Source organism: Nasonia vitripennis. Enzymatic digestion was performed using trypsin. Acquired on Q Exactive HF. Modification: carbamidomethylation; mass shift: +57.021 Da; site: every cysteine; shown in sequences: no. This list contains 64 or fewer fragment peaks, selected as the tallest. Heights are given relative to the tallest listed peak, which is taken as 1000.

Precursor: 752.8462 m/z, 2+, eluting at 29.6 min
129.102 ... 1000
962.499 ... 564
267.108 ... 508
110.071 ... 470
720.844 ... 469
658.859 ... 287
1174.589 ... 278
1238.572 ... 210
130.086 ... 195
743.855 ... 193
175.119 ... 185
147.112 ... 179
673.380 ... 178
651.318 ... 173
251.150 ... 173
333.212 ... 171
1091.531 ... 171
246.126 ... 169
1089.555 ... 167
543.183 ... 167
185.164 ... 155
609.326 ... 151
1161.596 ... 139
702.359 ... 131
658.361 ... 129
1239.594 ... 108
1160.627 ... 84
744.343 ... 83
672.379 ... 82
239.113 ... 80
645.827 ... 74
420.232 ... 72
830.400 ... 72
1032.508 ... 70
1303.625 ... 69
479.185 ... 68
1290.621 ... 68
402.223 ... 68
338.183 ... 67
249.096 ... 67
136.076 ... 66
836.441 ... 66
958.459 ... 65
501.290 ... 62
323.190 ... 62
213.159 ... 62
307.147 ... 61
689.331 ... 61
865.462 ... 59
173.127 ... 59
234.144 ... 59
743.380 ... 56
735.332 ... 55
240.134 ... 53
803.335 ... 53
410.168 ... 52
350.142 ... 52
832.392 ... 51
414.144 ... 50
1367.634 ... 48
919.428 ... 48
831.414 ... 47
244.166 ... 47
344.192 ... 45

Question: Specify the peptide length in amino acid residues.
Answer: The peptide is 14 residues long.

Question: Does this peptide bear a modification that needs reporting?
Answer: Yes. Modification list: oxidation on M3.

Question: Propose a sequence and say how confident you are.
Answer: HEM[+15.9949]EPITGGGFASR
Confidence: very strong, 99%
Other contenders: nothing close

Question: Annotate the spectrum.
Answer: y10 (962.50); b2 (267.11); imm H (110.07); parent-CH4SO++ (720.84); y12 (1238.57); y1 (175.12); y7 (651.32); y11 (1091.53); b4 (543.18); parent-NH3++ (744.34); a2 (239.11); y13-CH4SO (1303.63); b4-CH4SO (479.19); b2-H2O (249.10); y9 (865.46); y8-NH3 (735.33); b3-CH4SO (350.14); b3 (414.14); y13 (1367.63)

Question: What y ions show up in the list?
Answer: y1, y7, y9, y10, y11, y12 and y13.

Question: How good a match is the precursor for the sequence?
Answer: The m/z calculates to 752.8461, so the error is +0.1 ppm.

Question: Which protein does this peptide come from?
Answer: RNA helicase (A0A7M7GA21), residues 1153 to 1166 (other genes whose proteins hold it: 1).

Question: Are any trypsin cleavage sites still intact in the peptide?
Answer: None.